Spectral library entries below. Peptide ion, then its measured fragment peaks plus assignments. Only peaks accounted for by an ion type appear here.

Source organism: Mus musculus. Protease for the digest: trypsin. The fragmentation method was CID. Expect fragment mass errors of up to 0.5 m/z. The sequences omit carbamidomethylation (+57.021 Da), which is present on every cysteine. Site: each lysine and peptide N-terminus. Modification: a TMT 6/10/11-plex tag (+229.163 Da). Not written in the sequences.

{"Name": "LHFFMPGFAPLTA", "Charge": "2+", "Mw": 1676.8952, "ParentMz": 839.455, "mass_to_charge": [383.18, 401.16, 402.16, 472.15, 639.66, 688.31, 744.76, 773.19, 774.26, 775.27, 795.33, 904.28, 905.31, 1206.50, 1277.50], "rel": [16, 64, 20, 15, 90, 26, 98, 60, 58, 12, 100, 5, 66, 13, 53], "ann": ["y4-H2O", "y4", "y4 iso1", "y5", "b9^2", "b10^2", "b11^2", "y8", "b4", "b4 iso1", "b12^2", "y9", "b5", "b8", "b9"]}
Assignment confidence: 0.99

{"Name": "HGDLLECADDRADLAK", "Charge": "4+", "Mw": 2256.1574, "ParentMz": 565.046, "mass_to_charge": [376.28, 377.19, 383.24, 447.71, 509.45, 527.90, 536.22, 602.29, 604.40, 652.33, 682.42, 746.65, 765.34, 849.24, 905.95], "rel": [65, 14, 22, 100, 20, 31, 15, 21, 34, 16, 74, 52, 14, 31, 12], "ann": ["y1", "y1 iso1", "b5^2", "b6^2 or y2", "y7^2", "b7^2", "y12^3", "y9^2", "b14^3", "b4", "y10^2", "y5", "b5", "b13^2", "b14^2"]}
Assignment confidence: 0.99

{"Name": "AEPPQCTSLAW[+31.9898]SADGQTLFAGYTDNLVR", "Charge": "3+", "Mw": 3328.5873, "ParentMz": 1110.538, "mass_to_charge": [430.22, 616.24, 717.25, 718.27, 880.30, 937.33, 938.39, 981.08, 1008.37, 1009.47, 1013.44, 1031.84, 1155.49, 1156.39, 1161.81, 1188.23, 1197.12, 1213.51, 1214.65, 1268.55, 1284.57, 1285.67, 1307.49, 1369.58, 1370.54, 1502.52, 1503.63, 1529.12, 1569.65, 1660.67], "rel": [40, 19, 50, 24, 23, 100, 33, 12, 62, 37, 15, 41, 71, 30, 61, 19, 55, 30, 13, 16, 28, 14, 54, 15, 12, 17, 14, 39, 15, 12], "ann": ["b2", "y5", "y6", "y6 iso1", "y7", "y8", "y8 iso1", "b16^2", "y9", "y9 iso1", "b7", "b17^2", "y10", "y10 iso1", "b19^2", "b20-H2O^2", "b20^2", "b9", "b9 iso1", "y11", "b10", "b10 iso1", "b22^2", "y12", "y12 iso1", "b11", "b11 iso1", "b26^2", "b27-H2O^2 or b27-NH3^2", "b13"]}
Assignment confidence: 0.85